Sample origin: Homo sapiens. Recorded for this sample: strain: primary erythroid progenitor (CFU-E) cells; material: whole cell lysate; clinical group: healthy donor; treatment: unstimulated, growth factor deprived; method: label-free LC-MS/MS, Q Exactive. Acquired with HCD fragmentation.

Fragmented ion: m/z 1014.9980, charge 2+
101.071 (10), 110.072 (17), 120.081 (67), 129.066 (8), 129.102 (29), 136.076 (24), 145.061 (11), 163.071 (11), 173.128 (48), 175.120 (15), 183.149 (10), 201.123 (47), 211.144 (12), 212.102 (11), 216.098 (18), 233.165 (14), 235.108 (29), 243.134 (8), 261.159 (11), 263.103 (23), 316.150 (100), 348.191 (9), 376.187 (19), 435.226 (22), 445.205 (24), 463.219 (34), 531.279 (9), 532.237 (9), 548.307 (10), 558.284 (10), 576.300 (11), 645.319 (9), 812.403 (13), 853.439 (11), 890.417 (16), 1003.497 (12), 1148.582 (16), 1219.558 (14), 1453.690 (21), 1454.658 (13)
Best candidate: SLDFLSFTDLKDGNLEAGS, 90%
PTMs: none
Calculated mass: 2027.9688 Da
Explained intensity: 77%
Cleavages seen: 8 of 18
Protein: N-acetylneuraminate lyase (NPL, Q9BXD5)
Organism: Homo sapiens
Measured neutral mass: 2027.981 Da
Assigned peaks: 101.071 -> internal AG-CO; 120.081 -> imm. F; 129.066 -> internal AG; 145.061 -> y2-H2O; 163.071 -> y2; 173.128 -> a2; 201.123 -> b2; 216.098 -> y3-H2O; 233.165 -> internal FL-CO; 235.108 -> internal SF; 243.134 -> internal LE; 261.159 -> internal FL; 263.103 -> internal DF; 316.150 -> b3; 348.191 -> internal FLS; 376.187 -> internal LDF; 435.226 -> a4; 445.205 -> b4-H2O; 463.219 -> b4; 548.307 -> a5; 558.284 -> b5-H2O; 576.300 -> b5; 645.319 -> b6-H2O; 890.417 -> y9; 1003.497 -> y10; 1219.558 -> y12; 1453.690 -> y14